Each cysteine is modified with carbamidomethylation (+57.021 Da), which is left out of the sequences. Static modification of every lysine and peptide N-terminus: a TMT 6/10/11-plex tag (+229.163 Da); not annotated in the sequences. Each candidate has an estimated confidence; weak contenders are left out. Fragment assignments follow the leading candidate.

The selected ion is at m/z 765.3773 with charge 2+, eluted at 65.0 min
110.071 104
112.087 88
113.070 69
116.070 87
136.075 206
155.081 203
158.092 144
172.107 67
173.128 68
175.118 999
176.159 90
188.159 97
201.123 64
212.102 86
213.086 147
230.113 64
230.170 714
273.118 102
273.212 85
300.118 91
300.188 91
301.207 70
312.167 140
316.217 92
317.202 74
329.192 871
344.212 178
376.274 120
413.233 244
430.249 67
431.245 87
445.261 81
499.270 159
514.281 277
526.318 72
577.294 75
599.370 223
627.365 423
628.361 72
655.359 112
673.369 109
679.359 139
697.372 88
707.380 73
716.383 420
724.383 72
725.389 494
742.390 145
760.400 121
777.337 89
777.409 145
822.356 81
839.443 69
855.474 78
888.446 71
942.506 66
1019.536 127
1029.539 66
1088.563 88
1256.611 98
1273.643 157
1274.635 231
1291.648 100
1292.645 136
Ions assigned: immonium R-NH3 = 112.09, y1-NH3 = 158.09, y1 = 175.12, whole tag = 230.17, y2-NH3 = 273.12, a1 = 316.22, b1 = 344.21, b2-H3PO4 = 413.23, b3-H3PO4 = 526.32, y5 = 577.29, b4-H3PO4 = 655.36, p-H3PO4(2+) = 716.38, b5-H3PO4 = 742.39, y7 = 777.41, b5-H2O = 822.36, b6-H3PO4 = 855.47, y8-H2O = 888.45, b7-H3PO4 = 942.51, y9 = 1019.54, b8-H3PO4 = 1029.54, y10-H3PO4 = 1088.56
Call: NS(+79.97)LESISSIDR
Chance of being right: 99%
Chemical formula: C57[13C]4H106N16[15N]O26P; Monoisotopic mass: 1528.7337 Da; Error: +4.1 ppm; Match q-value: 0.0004; Precursor neutral mass: 1528.740 Da; Residues the ladder does not order: L3-E4, S5-I6, S7-D10

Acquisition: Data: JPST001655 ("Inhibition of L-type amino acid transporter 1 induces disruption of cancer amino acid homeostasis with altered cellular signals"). Species sampled: Homo sapiens. Conditions of this sample: material: biliary tract cancer cells; strain: KKU-055; time: 30 min; extract: Fe(III)-IMAC phosphopeptide enrichment. Digest: trypsin. Run on Q Exactive.